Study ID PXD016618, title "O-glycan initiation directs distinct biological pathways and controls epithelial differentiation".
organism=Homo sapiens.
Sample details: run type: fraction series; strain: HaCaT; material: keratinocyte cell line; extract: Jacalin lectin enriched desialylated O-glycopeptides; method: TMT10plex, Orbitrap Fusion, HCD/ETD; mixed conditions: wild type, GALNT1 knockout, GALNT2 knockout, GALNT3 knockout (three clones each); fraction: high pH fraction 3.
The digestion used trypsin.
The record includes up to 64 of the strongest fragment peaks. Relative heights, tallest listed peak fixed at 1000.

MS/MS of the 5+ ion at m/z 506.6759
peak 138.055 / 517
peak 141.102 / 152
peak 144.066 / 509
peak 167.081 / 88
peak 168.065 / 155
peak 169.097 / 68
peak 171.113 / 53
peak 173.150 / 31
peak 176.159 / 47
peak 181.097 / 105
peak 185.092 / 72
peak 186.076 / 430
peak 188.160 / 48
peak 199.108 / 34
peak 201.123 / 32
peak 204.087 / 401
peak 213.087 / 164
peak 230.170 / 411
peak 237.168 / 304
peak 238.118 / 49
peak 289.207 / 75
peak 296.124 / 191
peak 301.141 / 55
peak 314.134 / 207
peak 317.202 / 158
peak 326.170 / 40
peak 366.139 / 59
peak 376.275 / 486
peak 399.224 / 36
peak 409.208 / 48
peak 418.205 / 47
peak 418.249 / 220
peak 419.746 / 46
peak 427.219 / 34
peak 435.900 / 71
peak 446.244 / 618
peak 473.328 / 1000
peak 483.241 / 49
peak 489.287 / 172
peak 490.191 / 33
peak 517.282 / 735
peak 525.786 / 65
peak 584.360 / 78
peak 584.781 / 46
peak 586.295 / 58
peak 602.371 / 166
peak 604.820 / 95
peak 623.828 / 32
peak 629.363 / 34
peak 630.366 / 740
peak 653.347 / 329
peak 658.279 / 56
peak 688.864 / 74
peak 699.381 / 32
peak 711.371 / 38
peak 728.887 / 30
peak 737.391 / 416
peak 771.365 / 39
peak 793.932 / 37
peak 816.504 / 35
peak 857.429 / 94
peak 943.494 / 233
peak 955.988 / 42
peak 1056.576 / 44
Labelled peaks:
473.328 y2
630.366 b4
517.282 b3
446.244 b2
376.275 y1
737.391 y12^2+
230.170 whole tag
653.347 y10^2+
237.168 y2^2+
943.494 b7
418.249 a2
314.134 internal PTD
296.124 internal PTD-H2O
489.287 a3
602.371 y3
317.202 b1
141.102 internal PA-CO
181.097 internal PT-H2O
604.820 y9^2+
167.081 internal PS-H2O
584.360 y3-H2O
289.207 a1
688.864 y11^2+
185.092 internal PS
169.097 internal PA
525.786 y7^2+
171.113 internal PT-CO
1056.576 b8
326.170 internal DLP
793.932 y13^2+
816.504 y5
199.108 internal PT
427.219 internal LPTD
490.191 internal PSAPD[+21.9819]
Likeliest peptide: [+229.1629]-SEALPTDLPAPSAPDLTEPK[+229.1629] with a sodium ion in place of a proton (+21.982 Da); the site is not settled
Estimated probability: 90%
Source protein: Glucosidase 2 subunit beta (PRKCSH, P14314)
Protein positions: 282-301